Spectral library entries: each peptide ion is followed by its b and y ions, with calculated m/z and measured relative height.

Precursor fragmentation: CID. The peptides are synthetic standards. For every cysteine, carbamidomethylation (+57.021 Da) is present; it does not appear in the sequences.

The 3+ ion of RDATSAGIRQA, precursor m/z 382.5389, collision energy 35
mz = 172.090; int = 1; id = b3 2+
mz = 218.114; int = 3; id = y2
mz = 222.614; int = 1; id = b4 2+
mz = 244.153; int = 14; id = y4 2+
mz = 266.130; int = 2; id = b5 2+
mz = 272.664; int = 78; id = y5 2+
mz = 301.648; int = 35; id = b6 2+
mz = 308.182; int = 44; id = y6 2+
mz = 330.159; int = 43; id = b7 2+
mz = 351.698; int = 13; id = y7 2+
mz = 374.215; int = 47; id = y3
mz = 386.701; int = 1; id = b8 2+
mz = 437.741; int = 2; id = y9 2+
mz = 444.220; int = 12; id = b4
mz = 464.752; int = 14; id = b9 2+
mz = 487.299; int = 39; id = y4
mz = 495.254; int = 1; id = y10 2+
mz = 528.781; int = 27; id = b10 2+
mz = 531.252; int = 28; id = b5
mz = 544.320; int = 100; id = y5
mz = 602.289; int = 35; id = b6
mz = 615.357; int = 6; id = y6
mz = 659.311; int = 26; id = b7
mz = 702.389; int = 1; id = y7
mz = 803.437; int = 1; id = y8

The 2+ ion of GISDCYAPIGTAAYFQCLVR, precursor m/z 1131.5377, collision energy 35
mz = 373.172; int = 1; id = b4
mz = 387.271; int = 1; id = y3
mz = 533.202; int = 1; id = b5
mz = 547.302; int = 5; id = y4
mz = 643.322; int = 1; id = y11 2+
mz = 675.361; int = 10; id = y5
mz = 696.266; int = 5; id = b6
mz = 699.864; int = 1; id = y12 2+
mz = 748.390; int = 3; id = y13 2+
mz = 767.303; int = 21; id = b7
mz = 783.909; int = 3; id = y14 2+
mz = 822.429; int = 23; id = y6
mz = 864.356; int = 3; id = b8
mz = 865.440; int = 1; id = y15 2+
mz = 945.456; int = 4; id = y16 2+
mz = 977.440; int = 12; id = b9
mz = 985.492; int = 20; id = y7
mz = 1002.969; int = 3; id = y17 2+
mz = 1034.461; int = 3; id = b10
mz = 1056.530; int = 18; id = y8
mz = 1103.027; int = 1; id = y19 2+
mz = 1127.567; int = 1; id = y9
mz = 1135.509; int = 1; id = b11
mz = 1206.546; int = 4; id = b12
mz = 1228.614; int = 6; id = y10
mz = 1277.583; int = 6; id = b13
mz = 1285.636; int = 34; id = y11
mz = 1398.720; int = 2; id = y12
mz = 1440.646; int = 7; id = b14
mz = 1495.773; int = 100; id = y13
mz = 1566.810; int = 18; id = y14
mz = 1587.715; int = 3; id = b15
mz = 1715.773; int = 2; id = b16
mz = 1729.873; int = 3; id = y15
mz = 1875.804; int = 1; id = b17
mz = 1988.888; int = 1; id = b18

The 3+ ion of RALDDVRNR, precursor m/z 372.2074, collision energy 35
mz = 114.576; int = 1; id = b2 2+
mz = 145.085; int = 1; id = y2 2+
mz = 171.118; int = 1; id = b3 2+
mz = 175.119; int = 2; id = y1
mz = 228.146; int = 1; id = b2
mz = 228.632; int = 1; id = b4 2+
mz = 289.162; int = 2; id = y2
mz = 330.183; int = 19; id = y5 2+
mz = 335.680; int = 1; id = b6 2+
mz = 341.230; int = 1; id = b3
mz = 387.696; int = 1; id = y6 2+
mz = 413.730; int = 1; id = b7 2+
mz = 444.238; int = 1; id = y7 2+
mz = 445.263; int = 1; id = y3
mz = 456.257; int = 9; id = b4
mz = 470.752; int = 1; id = b8 2+
mz = 479.757; int = 2; id = y8 2+
mz = 544.331; int = 1; id = y4
mz = 571.283; int = 100; id = b5
mz = 659.358; int = 1; id = y5
mz = 670.352; int = 1; id = b6
mz = 774.385; int = 1; id = y6

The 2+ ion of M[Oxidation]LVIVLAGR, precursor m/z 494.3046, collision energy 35
mz = 175.119; int = 2; id = y1
mz = 232.140; int = 8; id = y2
mz = 258.169; int = 3; id = y5 2+
mz = 261.127; int = 32; id = b2
mz = 303.178; int = 15; id = y3
mz = 360.195; int = 76; id = b3
mz = 364.245; int = 2; id = y7 2+
mz = 416.262; int = 22; id = y4
mz = 473.279; int = 24; id = b4
mz = 515.330; int = 38; id = y5
mz = 572.348; int = 13; id = b5
mz = 628.414; int = 100; id = y6
mz = 685.432; int = 8; id = b6
mz = 727.482; int = 50; id = y7
mz = 756.469; int = 9; id = b7
mz = 813.490; int = 2; id = b8
mz = 840.567; int = 3; id = y8

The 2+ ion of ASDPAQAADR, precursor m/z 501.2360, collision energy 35
mz = 159.076; int = 5; id = b2
mz = 175.119; int = 11; id = y1
mz = 274.103; int = 18; id = b3
mz = 280.643; int = 1; id = y5 2+
mz = 290.146; int = 10; id = y2
mz = 316.162; int = 5; id = y6 2+
mz = 361.183; int = 19; id = y3
mz = 364.688; int = 100; id = y7 2+
mz = 371.156; int = 4; id = b4
mz = 422.201; int = 81; id = y8 2+
mz = 432.220; int = 34; id = y4
mz = 442.193; int = 11; id = b5
mz = 465.717; int = 18; id = y9 2+
mz = 560.279; int = 14; id = y5
mz = 570.252; int = 21; id = b6
mz = 631.316; int = 8; id = y6
mz = 641.289; int = 15; id = b7
mz = 712.326; int = 8; id = b8
mz = 728.369; int = 91; id = y7
mz = 827.353; int = 8; id = b9
mz = 843.396; int = 26; id = y8
mz = 930.428; int = 1; id = y9

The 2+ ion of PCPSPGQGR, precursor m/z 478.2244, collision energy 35
mz = 175.119; int = 1; id = y1
mz = 209.114; int = 1; id = y4 2+
mz = 232.140; int = 1; id = y2
mz = 257.640; int = 1; id = y5 2+
mz = 258.091; int = 41; id = b2
mz = 301.156; int = 1; id = y6 2+
mz = 349.683; int = 2; id = y7 2+
mz = 355.143; int = 1; id = b3
mz = 360.199; int = 1; id = y3
mz = 417.220; int = 1; id = y4
mz = 429.698; int = 9; id = y8 2+
mz = 442.175; int = 4; id = b4
mz = 514.273; int = 4; id = y5
mz = 539.228; int = 1; id = b5
mz = 596.250; int = 1; id = b6
mz = 601.305; int = 2; id = y6
mz = 698.358; int = 100; id = y7
mz = 724.308; int = 1; id = b7
mz = 781.330; int = 1; id = b8
mz = 858.389; int = 1; id = y8

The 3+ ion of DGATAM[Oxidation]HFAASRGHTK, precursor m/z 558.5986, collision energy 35
mz = 173.056; int = 12; id = b2
mz = 244.093; int = 15; id = b3
mz = 248.160; int = 3; id = y2
mz = 343.191; int = 2; id = y6 2+
mz = 345.140; int = 11; id = b4
mz = 350.640; int = 1; id = b7 2+
mz = 378.709; int = 4; id = y7 2+
mz = 385.219; int = 1; id = y3
mz = 414.228; int = 7; id = y8 2+
mz = 416.178; int = 3; id = b5
mz = 424.174; int = 1; id = b8 2+
mz = 442.241; int = 1; id = y4
mz = 487.762; int = 21; id = y9 2+
mz = 495.211; int = 29; id = b10 2+
mz = 556.291; int = 1; id = y10 2+
mz = 563.213; int = 1; id = b6
mz = 598.342; int = 14; id = y5
mz = 629.809; int = 49; id = y11 2+
mz = 645.288; int = 2; id = b13 2+
mz = 665.328; int = 97; id = y12 2+
mz = 685.374; int = 4; id = y6
mz = 700.272; int = 25; id = b7
mz = 713.818; int = 21; id = b14 2+
mz = 715.852; int = 100; id = y13 2+
mz = 751.370; int = 27; id = y14 2+
mz = 756.411; int = 6; id = y7
mz = 764.341; int = 22; id = b15 2+
mz = 779.881; int = 4; id = y15 2+
mz = 827.448; int = 4; id = y8
mz = 847.340; int = 2; id = b8
mz = 918.377; int = 1; id = b9
mz = 974.517; int = 1; id = y9
mz = 989.415; int = 1; id = b10
mz = 1289.569; int = 1; id = b13

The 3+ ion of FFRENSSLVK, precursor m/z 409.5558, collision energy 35
mz = 147.113; int = 13; id = y1
mz = 180.136; int = 1; id = y3 2+
mz = 223.652; int = 3; id = y4 2+
mz = 226.126; int = 2; id = b3 2+
mz = 246.181; int = 8; id = y2
mz = 267.168; int = 45; id = y5 2+
mz = 290.648; int = 5; id = b4 2+
mz = 295.144; int = 14; id = b2
mz = 324.190; int = 1; id = y6 2+
mz = 347.669; int = 13; id = b5 2+
mz = 359.265; int = 20; id = y3
mz = 388.711; int = 4; id = y7 2+
mz = 391.185; int = 18; id = b6 2+
mz = 434.701; int = 2; id = b7 2+
mz = 446.297; int = 30; id = y4
mz = 451.245; int = 3; id = b3
mz = 466.762; int = 84; id = y8 2+
mz = 491.243; int = 3; id = b8 2+
mz = 533.329; int = 20; id = y5
mz = 540.296; int = 100; id = y9 2+
mz = 540.777; int = 88; id = b9 2+
mz = 580.288; int = 4; id = b4
mz = 647.372; int = 2; id = y6
mz = 694.331; int = 4; id = b5
mz = 776.415; int = 1; id = y7
mz = 781.363; int = 2; id = b6
mz = 868.395; int = 1; id = b7
mz = 981.479; int = 4; id = b8

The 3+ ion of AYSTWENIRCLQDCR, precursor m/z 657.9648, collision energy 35
mz = 225.592; int = 1; id = y3 2+
mz = 235.108; int = 5; id = b2
mz = 289.621; int = 1; id = y4 2+
mz = 322.140; int = 2; id = b3
mz = 335.150; int = 7; id = y2
mz = 346.163; int = 1; id = y5 2+
mz = 423.187; int = 1; id = b4
mz = 426.179; int = 1; id = y6 2+
mz = 450.177; int = 2; id = y3
mz = 504.229; int = 6; id = y7 2+
mz = 560.771; int = 2; id = y8 2+
mz = 561.272; int = 2; id = b9 2+
mz = 578.235; int = 4; id = y4
mz = 609.267; int = 2; id = b5
mz = 617.793; int = 5; id = y9 2+
mz = 641.288; int = 4; id = b10 2+
mz = 682.314; int = 17; id = y10 2+
mz = 691.319; int = 1; id = y5
mz = 697.830; int = 1; id = b11 2+
mz = 738.309; int = 1; id = b6
mz = 761.859; int = 1; id = b12 2+
mz = 775.354; int = 22; id = y11 2+
mz = 819.372; int = 2; id = b13 2+
mz = 851.350; int = 11; id = y6
mz = 852.352; int = 3; id = b7
mz = 869.393; int = 100; id = y13 2+
mz = 950.925; int = 1; id = y14 2+
mz = 965.436; int = 1; id = b8
mz = 1007.451; int = 1; id = y7
mz = 1120.535; int = 1; id = y8
mz = 1121.537; int = 1; id = b9
mz = 1281.568; int = 1; id = b10
mz = 1394.652; int = 1; id = b11
mz = 1637.738; int = 1; id = b13

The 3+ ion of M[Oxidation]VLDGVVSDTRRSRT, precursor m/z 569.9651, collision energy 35
mz = 247.111; int = 11; id = b2
mz = 260.154; int = 1; id = y4 2+
mz = 276.167; int = 1; id = y2
mz = 338.204; int = 2; id = y5 2+
mz = 360.195; int = 15; id = b3
mz = 363.199; int = 1; id = y3
mz = 388.728; int = 24; id = y6 2+
mz = 446.241; int = 2; id = y7 2+
mz = 475.222; int = 23; id = b4
mz = 489.757; int = 5; id = y8 2+
mz = 532.244; int = 1; id = b5
mz = 539.292; int = 52; id = y9 2+
mz = 588.826; int = 2; id = y10 2+
mz = 595.298; int = 5; id = b11 2+
mz = 617.337; int = 52; id = y11 2+
mz = 631.312; int = 1; id = b6
mz = 673.348; int = 2; id = b12 2+
mz = 674.850; int = 26; id = y12 2+
mz = 675.401; int = 23; id = y5
mz = 716.864; int = 1; id = b13 2+
mz = 730.380; int = 2; id = b7
mz = 731.392; int = 100; id = y13 2+
mz = 776.449; int = 6; id = y6
mz = 780.926; int = 7; id = y14 2+
mz = 794.915; int = 1; id = b14 2+
mz = 817.412; int = 1; id = b8
mz = 891.476; int = 1; id = y7
mz = 932.439; int = 2; id = b9
mz = 1033.487; int = 1; id = b10
mz = 1189.588; int = 1; id = b11